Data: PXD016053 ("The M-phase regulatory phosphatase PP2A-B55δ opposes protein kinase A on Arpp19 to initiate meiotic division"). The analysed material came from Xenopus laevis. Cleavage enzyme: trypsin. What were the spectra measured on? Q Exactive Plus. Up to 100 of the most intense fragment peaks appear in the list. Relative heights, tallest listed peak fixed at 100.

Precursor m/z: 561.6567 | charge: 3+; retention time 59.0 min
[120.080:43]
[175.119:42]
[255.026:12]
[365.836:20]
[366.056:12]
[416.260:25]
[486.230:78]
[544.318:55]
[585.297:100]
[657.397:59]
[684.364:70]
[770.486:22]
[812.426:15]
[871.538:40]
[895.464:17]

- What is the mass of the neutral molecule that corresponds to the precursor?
  It comes to 1681.948 Da, via (m/z − 1.00728) × 3.

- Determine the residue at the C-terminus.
  Arginine (R).

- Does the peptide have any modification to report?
  No, there is none to report.

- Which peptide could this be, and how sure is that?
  {"RVDDVVQTLLQLQR": "near certain"}

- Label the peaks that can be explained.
  585.297 b5+; 486.230 b4+; 684.364 b6+; 657.397 y5+; 544.318 y4+; 120.080 b2-NH3++; 175.119 y1+; 871.538 y7+; 416.260 y3+; 770.486 y6+; 895.464 b8-H2O+; 812.426 b7+

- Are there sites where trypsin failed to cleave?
  Yes, 1; the enzyme did not cut after R1.

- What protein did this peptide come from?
  Protein FAN isoform X1 (nsmaf.L, A0A1L8FZ18), residues 139 to 152.

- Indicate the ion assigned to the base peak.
  m/z 585.297 corresponds to b5+, i.e. the first 5 residues (RVDDV), charge 1+.

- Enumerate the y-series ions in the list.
  y1, y3, y4, y5, y6 and y7.